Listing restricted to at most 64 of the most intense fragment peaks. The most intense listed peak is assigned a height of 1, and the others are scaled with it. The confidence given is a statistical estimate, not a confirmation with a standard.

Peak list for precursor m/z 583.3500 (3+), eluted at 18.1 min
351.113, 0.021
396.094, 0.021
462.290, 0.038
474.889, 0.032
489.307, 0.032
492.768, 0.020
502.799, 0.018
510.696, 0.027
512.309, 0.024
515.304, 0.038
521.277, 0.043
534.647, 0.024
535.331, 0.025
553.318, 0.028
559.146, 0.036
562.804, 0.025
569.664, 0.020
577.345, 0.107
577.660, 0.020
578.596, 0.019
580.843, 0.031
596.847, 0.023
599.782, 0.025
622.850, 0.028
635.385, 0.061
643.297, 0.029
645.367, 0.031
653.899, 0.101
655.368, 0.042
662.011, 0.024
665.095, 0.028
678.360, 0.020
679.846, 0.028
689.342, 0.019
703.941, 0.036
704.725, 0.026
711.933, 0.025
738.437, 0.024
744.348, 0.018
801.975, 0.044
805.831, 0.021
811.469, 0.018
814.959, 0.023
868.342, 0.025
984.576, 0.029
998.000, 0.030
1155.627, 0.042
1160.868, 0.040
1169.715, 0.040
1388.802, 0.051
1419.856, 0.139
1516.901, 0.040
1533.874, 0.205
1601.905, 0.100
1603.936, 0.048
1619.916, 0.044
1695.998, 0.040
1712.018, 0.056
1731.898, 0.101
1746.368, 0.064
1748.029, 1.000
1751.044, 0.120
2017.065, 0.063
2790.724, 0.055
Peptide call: TINIHKRIHGVGFKK
Confidence: 90%
PTMs: none; Theoretical neutral mass: 1747.0369 Da; Error: -5.0 ppm; Cleavages seen: 6 of 14; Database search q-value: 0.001; Organism: Homo sapiens
Interpreted peaks:
351.113, 0.021 [?]
396.094, 0.021 [?]
462.290, 0.038 [?]
474.889, 0.032 [?]
489.307, 0.032 [?]
492.768, 0.020 [?]
502.799, 0.018 [?]
510.696, 0.027 [?]
512.309, 0.024 [?]
515.304, 0.038 [?]
521.277, 0.043 [?]
534.647, 0.024 [?]
535.331, 0.025 [?]
553.318, 0.028 [?]
559.146, 0.036 [?]
562.804, 0.025 [?]
569.664, 0.020 [?]
577.345, 0.107 [precursor-H2O^3]
577.660, 0.020 [precursor-NH3^3]
578.596, 0.019 [?]
580.843, 0.031 [?]
596.847, 0.023 [?]
599.782, 0.025 [?]
622.850, 0.028 [?]
635.385, 0.061 [y(6)]
643.297, 0.029 [?]
645.367, 0.031 [y(11)-NH3^2]
653.899, 0.101 [y(11)^2]
655.368, 0.042 [b(12)-NH3^2]
662.011, 0.024 [?]
665.095, 0.028 [?]
678.360, 0.020 [?]
679.846, 0.028 [?]
689.342, 0.019 [?]
703.941, 0.036 [?]
704.725, 0.026 [?]
711.933, 0.025 [?]
738.437, 0.024 [?]
744.348, 0.018 [?]
801.975, 0.044 [?]
805.831, 0.021 [?]
811.469, 0.018 [?]
814.959, 0.023 [?]
868.342, 0.025 [?]
984.576, 0.029 [?]
998.000, 0.030 [?]
1155.627, 0.042 [?]
1160.868, 0.040 [?]
1169.715, 0.040 [y(10)]
1388.802, 0.051 [?]
1419.856, 0.139 [y(12)]
1516.901, 0.040 [y(13)-NH3]
1533.874, 0.205 [y(13)]
1601.905, 0.100 [b(14)]
1603.936, 0.048 [?]
1619.916, 0.044 [?]
1695.998, 0.040 [?]
1712.018, 0.056 [?]
1731.898, 0.101 [?]
1746.368, 0.064 [?]
1748.029, 1.000 [precursor]
1751.044, 0.120 [?]
2017.065, 0.063 [?]
2790.724, 0.055 [?]

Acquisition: Material from Homo sapiens was analysed. Sample conditions: material: pleural effusion cells; clinical group: epithelioid malignant pleural mesothelioma; extract: HLA class I peptides (W6/32 immunoprecipitation). The peptides were measured without protease digestion. MS/MS acquired on Bruker Daltonics timsTOF series.